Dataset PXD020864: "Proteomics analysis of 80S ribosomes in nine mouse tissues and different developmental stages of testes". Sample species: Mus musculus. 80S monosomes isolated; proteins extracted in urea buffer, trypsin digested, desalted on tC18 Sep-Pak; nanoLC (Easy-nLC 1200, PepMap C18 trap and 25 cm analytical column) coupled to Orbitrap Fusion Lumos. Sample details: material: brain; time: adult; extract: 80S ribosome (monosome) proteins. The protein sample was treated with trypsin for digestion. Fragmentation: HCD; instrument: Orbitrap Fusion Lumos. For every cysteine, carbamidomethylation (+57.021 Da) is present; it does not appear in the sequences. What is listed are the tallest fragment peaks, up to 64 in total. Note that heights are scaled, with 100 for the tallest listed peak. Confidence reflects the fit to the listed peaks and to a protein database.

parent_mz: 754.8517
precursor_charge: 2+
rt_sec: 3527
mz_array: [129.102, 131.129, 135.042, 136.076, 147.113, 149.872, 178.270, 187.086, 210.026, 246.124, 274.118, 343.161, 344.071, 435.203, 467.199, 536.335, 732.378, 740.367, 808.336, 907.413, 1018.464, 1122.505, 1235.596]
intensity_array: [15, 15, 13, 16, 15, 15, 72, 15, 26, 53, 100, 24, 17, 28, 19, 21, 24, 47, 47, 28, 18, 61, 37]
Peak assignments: y1-H2O (129.102), y1 (147.113), a2 (246.124), b2 (274.118), y3 (435.203), y7 (907.413), y9 (1122.505), y10 (1235.596)
Candidates, best first:
- SWLSQVCNVCQK, confident, 99%
Modifications: only the fixed ones; Theoretical neutral mass: 1507.6912 Da; Share of listed intensity explained: 46%; Bonds covered: 5 of 11; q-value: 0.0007; Source protein: Kinase suppressor of Ras 1 (Ksr1, Q61097); Protein's organism: Mus musculus; Measured neutral mass: 1507.689 Da; Stretches of unproven order: S1-W2, S4-Q5, V6-V9, C10-Q11